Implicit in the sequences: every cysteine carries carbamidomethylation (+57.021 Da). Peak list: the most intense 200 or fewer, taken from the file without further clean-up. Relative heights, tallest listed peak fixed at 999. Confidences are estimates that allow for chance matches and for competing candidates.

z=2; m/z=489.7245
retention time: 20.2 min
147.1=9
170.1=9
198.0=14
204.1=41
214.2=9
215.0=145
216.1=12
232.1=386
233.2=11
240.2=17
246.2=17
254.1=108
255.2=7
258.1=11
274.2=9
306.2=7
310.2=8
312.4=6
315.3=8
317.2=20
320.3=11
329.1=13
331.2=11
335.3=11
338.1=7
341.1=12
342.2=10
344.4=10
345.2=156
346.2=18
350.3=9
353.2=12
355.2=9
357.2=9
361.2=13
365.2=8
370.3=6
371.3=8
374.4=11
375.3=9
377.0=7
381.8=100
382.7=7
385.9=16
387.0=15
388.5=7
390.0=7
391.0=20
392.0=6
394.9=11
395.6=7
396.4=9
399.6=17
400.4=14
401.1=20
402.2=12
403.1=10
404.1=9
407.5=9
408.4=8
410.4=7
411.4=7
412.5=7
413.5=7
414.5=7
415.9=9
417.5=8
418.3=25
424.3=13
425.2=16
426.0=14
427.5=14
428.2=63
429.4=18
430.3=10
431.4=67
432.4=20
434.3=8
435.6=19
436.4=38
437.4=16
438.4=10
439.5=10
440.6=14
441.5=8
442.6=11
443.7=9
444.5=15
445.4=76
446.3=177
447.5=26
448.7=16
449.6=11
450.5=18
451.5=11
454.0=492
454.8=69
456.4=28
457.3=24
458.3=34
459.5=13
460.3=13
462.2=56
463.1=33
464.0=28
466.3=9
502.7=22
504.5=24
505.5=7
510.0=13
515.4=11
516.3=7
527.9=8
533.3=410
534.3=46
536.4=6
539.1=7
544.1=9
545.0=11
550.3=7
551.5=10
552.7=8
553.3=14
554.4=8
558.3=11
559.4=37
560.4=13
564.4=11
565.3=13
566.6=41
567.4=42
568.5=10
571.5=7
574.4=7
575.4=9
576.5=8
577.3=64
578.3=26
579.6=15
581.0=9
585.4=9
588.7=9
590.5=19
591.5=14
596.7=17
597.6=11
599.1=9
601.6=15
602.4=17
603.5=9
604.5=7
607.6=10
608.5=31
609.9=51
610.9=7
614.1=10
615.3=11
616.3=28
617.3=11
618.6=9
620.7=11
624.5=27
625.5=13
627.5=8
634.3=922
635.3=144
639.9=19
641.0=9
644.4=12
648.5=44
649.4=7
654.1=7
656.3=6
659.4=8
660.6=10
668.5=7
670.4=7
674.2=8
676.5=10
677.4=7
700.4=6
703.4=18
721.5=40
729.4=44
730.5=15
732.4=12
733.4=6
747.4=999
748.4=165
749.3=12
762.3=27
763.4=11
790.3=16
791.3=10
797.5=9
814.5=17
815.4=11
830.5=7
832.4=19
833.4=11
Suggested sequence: ACITPCEK
Confidence: secure
Calculated monoisotopic mass: 977.4310 Da
Matched intensity: 58%
Neutral mass: 977.434 Da
Residues the ladder does not order: P5-K8
Explained peaks:
204.1 a2
232.1 b2
345.2 b3
428.2 b4-H2O
446.3 b4
454.0 y7++
533.3 y4
534.3 y4 M+1
616.3 y5-H2O
617.3 y5-H2O M+1
634.3 y5
635.3 y5 M+1
729.4 y6-H2O
730.5 y6-H2O M+1
747.4 y6
748.4 y6 M+1

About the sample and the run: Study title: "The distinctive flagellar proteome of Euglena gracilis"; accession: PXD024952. Sampled organism(s): Euglena gracilis. Recorded for this sample: strain: Z1; medium: Hutner's medium; material: flagellar fraction. The digest was prepared with trypsin. Fragmentation was carried out by CID, with LTQ Orbitrap Velos as the instrument. Fragments were measured at unit resolution, so match them within 0.5 m/z.